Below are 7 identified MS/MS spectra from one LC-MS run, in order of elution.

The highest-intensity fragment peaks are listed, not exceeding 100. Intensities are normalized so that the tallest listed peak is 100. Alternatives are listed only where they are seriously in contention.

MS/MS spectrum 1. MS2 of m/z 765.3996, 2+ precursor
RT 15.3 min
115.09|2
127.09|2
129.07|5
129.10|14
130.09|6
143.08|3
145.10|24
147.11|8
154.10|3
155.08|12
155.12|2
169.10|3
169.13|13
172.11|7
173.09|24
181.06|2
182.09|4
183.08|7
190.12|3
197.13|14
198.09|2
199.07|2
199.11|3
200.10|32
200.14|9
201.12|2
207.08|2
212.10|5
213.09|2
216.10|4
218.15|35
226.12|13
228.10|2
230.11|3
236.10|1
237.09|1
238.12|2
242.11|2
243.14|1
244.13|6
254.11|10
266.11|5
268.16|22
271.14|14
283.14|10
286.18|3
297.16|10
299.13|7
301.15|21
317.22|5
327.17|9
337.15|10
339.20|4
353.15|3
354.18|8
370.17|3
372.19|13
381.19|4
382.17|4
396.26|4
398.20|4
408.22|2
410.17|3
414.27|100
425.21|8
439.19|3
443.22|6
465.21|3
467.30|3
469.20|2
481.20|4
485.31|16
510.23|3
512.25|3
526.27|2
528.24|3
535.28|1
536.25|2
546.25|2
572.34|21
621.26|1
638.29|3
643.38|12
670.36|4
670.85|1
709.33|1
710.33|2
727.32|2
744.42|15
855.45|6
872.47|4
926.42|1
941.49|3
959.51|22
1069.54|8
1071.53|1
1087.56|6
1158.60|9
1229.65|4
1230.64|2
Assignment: TAQAAQSQTASAPVAK, 99%
Elemental formula: C63H108N20O24; Precursor mass error: +0.1 ppm
Peak identities: 414.27 = y4, 218.15 = y2, 200.10 = AQ internal, 145.10 = a2, 173.09 = b2, 959.51 = y10, 268.16 = APV internal, 301.15 = b3, 572.34 = y6, 485.31 = y5, 744.42 = y8, 271.14 = AQA internal, 129.10 = y1-H2O, 197.13 = PV internal, 372.19 = b4, 169.13 = PV-CO internal, 643.38 = y7, 155.08 = b2-H2O, 283.14 = b3-H2O, 1158.60 = y12, 200.14 = y2-H2O, 327.17 = ASAP internal, 147.11 = y1, 354.18 = b4-H2O, 425.21 = b5-H2O, 172.11 = AQ-CO internal, 855.45 = y9-NH3, 443.22 = b5, 130.09 = y1-NH3, 212.10 = QT-H2O internal, 317.22 = y3, 216.10 = QS internal, 396.26 = y4-H2O, 1229.65 = y13, 339.20 = APVA internal, 143.08 = AA internal, 169.10 = AP internal, 230.11 = QT internal, 115.09 = AA-CO internal, 201.12 = y2-NH3, 198.09 = QS-H2O internal

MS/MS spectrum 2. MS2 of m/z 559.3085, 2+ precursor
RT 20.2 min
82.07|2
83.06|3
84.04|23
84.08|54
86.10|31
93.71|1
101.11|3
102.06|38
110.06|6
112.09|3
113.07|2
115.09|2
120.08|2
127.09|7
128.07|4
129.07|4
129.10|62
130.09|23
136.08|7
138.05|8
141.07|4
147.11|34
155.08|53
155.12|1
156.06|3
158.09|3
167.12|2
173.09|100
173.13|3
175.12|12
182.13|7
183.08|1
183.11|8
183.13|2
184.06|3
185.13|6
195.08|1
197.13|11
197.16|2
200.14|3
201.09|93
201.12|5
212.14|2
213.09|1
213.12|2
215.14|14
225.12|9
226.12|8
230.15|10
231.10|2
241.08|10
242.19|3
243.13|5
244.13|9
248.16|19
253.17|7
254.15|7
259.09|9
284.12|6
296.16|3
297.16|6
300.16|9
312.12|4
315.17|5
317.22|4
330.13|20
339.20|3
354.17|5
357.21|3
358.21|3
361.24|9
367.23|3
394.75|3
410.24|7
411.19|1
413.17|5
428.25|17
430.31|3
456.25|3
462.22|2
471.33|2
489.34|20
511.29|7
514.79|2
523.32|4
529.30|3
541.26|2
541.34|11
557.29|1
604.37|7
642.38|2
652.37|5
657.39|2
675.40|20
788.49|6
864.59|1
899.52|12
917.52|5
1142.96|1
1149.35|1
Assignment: AEELADKITK, 99%
Elemental formula: C48H84N12O18; Precursor mass error: -0.2 ppm
Peak identities: 173.09 = a2, 201.09 = b2, 129.10 = y1-H2O, 84.08 = K-NH3 immonium, 102.06 = E immonium, 147.11 = y1, 86.10 = L/I immonium, 84.04 = E-H2O immonium, 130.09 = y1-NH3, 675.40 = y6, 330.13 = b3, 489.34 = y4, 248.16 = y2, 428.25 = LADK internal, 215.14 = IT internal, 899.52 = y8-H2O, 197.13 = IT-H2O internal, 230.15 = y2-H2O, 241.08 = EE-H2O internal, 259.09 = EE internal, 300.16 = LAD internal, 361.24 = y3, 244.13 = DK internal, 225.12 = EL-H2O internal, 604.37 = y5, 185.13 = LA internal, 788.49 = y7, 917.52 = y8, 243.13 = EL internal, 315.17 = ADK internal, 312.12 = b3-H2O, 101.11 = K immonium, 242.19 = KI internal, 394.75 = y7^2, 357.21 = DKI internal, 471.33 = y4-H2O, 231.10 = EE-CO internal, 514.79 = y9-H2O^2, 657.39 = y6-H2O, 183.08 = b2-H2O

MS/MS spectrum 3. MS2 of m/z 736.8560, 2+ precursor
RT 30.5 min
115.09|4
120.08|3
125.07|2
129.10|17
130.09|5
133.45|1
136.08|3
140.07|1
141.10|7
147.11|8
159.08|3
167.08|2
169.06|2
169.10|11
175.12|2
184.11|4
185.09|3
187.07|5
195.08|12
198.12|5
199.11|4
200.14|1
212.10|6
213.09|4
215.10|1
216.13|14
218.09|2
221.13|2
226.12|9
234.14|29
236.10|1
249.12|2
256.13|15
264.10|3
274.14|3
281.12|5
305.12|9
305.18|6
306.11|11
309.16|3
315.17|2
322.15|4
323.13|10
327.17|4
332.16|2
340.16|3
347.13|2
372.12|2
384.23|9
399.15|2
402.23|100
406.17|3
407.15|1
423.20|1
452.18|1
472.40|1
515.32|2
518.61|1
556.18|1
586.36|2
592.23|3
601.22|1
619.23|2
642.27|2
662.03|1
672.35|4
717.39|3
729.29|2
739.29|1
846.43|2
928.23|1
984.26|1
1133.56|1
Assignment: NPQTGEEMAIPASK, 99%
Elemental formula: C61H101N17O23S; Precursor mass error: -0.2 ppm
Peak identities: 402.23 = y4, 234.14 = y2, 129.10 = y1-H2O, 256.13 = PAS internal, 216.13 = y2-H2O, 195.08 = b2-NH3, 169.10 = PA internal, 323.13 = b3-NH3, 384.23 = y4-H2O, 226.12 = PQ internal, 147.11 = y1, 141.10 = PA-CO internal, 305.18 = y3, 212.10 = b2, 198.12 = PQ-CO internal, 130.09 = y1-NH3, 187.07 = GE internal, 327.17 = PQT internal, 184.11 = a2, 322.15 = b3-H2O, 340.16 = b3, 717.39 = y7, 159.08 = TG internal, 309.16 = PQT-H2O internal, 515.32 = y5, 586.36 = y6, 846.43 = y8, 642.27 = PQTGEE internal, 169.06 = GE-H2O internal, 423.20 = b4-H2O, 1133.56 = y11, 739.29 = b7-NH3

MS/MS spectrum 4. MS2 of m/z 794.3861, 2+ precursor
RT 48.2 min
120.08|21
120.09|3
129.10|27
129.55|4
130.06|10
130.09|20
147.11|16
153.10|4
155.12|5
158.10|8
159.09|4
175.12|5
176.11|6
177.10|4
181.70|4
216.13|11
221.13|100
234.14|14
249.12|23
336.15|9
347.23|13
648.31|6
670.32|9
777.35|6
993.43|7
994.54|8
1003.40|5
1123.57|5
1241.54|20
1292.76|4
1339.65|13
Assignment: TFSEETFRQDLSK, 99%
Elemental formula: C69H106N18O25; Precursor mass error: -0.0 ppm
Peak identities: 221.13 = a2, 129.10 = y1-H2O, 249.12 = b2, 120.08 = F immonium, 130.09 = y1-NH3, 1241.54 = b10, 147.11 = y1, 234.14 = y2, 1339.65 = y11, 347.23 = y3, 216.13 = y2-H2O, 670.32 = y11^2, 336.15 = b3, 994.54 = y8, 1123.57 = y9

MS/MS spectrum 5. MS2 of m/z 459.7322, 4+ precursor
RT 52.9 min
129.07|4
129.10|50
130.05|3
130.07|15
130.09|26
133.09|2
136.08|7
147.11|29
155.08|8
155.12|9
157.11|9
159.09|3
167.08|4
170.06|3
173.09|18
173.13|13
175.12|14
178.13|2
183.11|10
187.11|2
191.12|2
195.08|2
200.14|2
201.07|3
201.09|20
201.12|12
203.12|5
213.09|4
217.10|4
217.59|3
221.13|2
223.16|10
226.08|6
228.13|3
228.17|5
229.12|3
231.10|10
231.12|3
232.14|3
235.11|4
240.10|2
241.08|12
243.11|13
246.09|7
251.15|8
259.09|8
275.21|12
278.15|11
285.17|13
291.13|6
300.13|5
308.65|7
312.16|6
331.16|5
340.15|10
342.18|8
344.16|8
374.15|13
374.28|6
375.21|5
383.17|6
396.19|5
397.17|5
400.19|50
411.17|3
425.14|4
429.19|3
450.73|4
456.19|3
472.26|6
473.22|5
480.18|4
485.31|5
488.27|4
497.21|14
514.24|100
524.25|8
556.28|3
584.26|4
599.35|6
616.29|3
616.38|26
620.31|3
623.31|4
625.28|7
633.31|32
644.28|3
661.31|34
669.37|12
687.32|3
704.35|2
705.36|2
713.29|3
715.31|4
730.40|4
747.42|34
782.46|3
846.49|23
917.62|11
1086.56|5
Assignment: RQDNFAEEVMNQVKK, 99%
Elemental formula: C77H126N24O26S; Precursor mass error: +0.1 ppm
Peak identities: 514.24 = b4, 400.19 = b3, 129.10 = y1-H2O, 747.42 = y6, 661.31 = b5, 633.31 = a5, 147.11 = y1, 616.38 = y5, 130.09 = y1-NH3, 846.49 = y7, 201.09 = AE internal, 173.09 = AE-CO internal, 497.21 = b4-NH3, 374.15 = MNQ internal, 243.11 = NQ internal, 285.17 = b2, 241.08 = EE-H2O internal, 201.12 = EV-CO internal, 275.21 = y2, 231.10 = EE-CO internal, 259.09 = EE internal, 342.18 = NQV internal, 246.09 = MN internal, 383.17 = b3-NH3, 599.35 = y5-NH3, 374.28 = y3, 331.16 = b5^2, 228.17 = VK internal, 485.31 = y4-NH3, 203.12 = VM-CO internal, 473.22 = VMNQ internal, 1086.56 = y9-H2O, 488.27 = y8^2, 730.40 = y6-NH3, 231.12 = VM internal, 228.13 = QV internal, 644.28 = b5-NH3, 229.12 = EV internal, 200.14 = QV-CO internal

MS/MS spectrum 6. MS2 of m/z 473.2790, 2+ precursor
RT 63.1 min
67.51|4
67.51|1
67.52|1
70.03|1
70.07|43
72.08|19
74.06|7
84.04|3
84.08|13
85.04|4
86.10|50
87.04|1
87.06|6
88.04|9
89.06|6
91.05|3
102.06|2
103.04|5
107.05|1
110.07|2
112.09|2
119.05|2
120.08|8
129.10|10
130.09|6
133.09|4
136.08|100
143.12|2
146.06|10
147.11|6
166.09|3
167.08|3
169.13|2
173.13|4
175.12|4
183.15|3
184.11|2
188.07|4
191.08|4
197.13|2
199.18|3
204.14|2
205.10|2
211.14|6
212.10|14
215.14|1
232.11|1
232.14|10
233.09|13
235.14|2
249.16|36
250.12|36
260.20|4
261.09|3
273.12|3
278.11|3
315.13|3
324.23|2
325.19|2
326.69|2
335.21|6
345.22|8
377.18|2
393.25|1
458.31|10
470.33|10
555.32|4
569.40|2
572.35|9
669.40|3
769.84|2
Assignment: YLPNILGR, 99%
Elemental formula: C44H72N12O11; Precursor mass error: -1.0 ppm
Peak identities: 136.08 = Y immonium, 86.10 = L/I immonium, 70.07 = P immonium, 249.16 = a2, 212.10 = PN internal, 232.14 = y2, 458.31 = y4, 572.35 = y5, 345.22 = y3, 211.14 = LP internal, 335.21 = y6^2, 87.06 = N immonium, 175.12 = y1, 555.32 = y5-NH3, 669.40 = y6, 183.15 = LP-CO internal, 326.69 = y6-NH3^2, 325.19 = LPN internal, 112.09 = R-NH3 immonium, 184.11 = PN-CO internal

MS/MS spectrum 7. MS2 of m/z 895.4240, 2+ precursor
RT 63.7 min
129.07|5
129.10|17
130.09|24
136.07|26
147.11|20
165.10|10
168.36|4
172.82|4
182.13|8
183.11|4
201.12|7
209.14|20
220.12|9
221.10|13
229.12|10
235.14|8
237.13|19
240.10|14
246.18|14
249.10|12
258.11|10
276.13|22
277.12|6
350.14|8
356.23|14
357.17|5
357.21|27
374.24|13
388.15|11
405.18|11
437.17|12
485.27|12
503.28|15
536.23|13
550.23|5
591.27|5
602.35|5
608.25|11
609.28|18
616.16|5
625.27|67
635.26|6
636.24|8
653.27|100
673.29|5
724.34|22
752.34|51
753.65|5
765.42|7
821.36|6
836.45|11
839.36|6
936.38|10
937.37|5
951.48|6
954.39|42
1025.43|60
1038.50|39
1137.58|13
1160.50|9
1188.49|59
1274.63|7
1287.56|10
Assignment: [Gln->pyro-Glu]-QEFQHVSDAYVEQVK, 99%
Elemental formula: C80H116N20O27; Precursor mass error: +0.9 ppm
Peak identities: 653.27 = b5, 625.27 = a5, 1025.43 = b9, 1188.49 = b10, 752.34 = b6, 954.39 = b8, 1038.50 = y9, 357.21 = y3-NH3, 136.07 = Y immonium, 130.09 = y1-NH3, 724.34 = a6, 276.13 = FQ internal, 209.14 = HV-CO internal, 147.11 = y1, 237.13 = HV internal, 129.10 = y1-H2O, 503.28 = y4, 356.23 = y3-H2O, 246.18 = y2, 240.10 = EQ-H2O internal, 1137.58 = y10, 374.24 = y3, 485.27 = y4-H2O, 437.17 = SDAY internal, 836.45 = y7, 388.15 = b3, 405.18 = EFQ internal, 1287.56 = b11, 229.12 = VE internal, 258.11 = EQ internal, 936.38 = b8-H2O, 1160.50 = a10, 636.24 = b5-NH3, 350.14 = DAY internal, 201.12 = VE-CO internal, 765.42 = y6, 1274.63 = y11, 821.36 = b7-H2O, 839.36 = b7, 277.12 = EF internal, 951.48 = y8, 635.26 = b5-H2O, 357.17 = VEQ internal, 602.35 = y5, 937.37 = b8-NH3

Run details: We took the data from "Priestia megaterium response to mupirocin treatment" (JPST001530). The sample comes from Priestia megaterium NBRC 15308 = ATCC 14581. Conditions of this sample: strain: NBRC 15308 (ATCC 14581). The protein sample was treated with trypsin for digestion. Instrument | Q Exactive.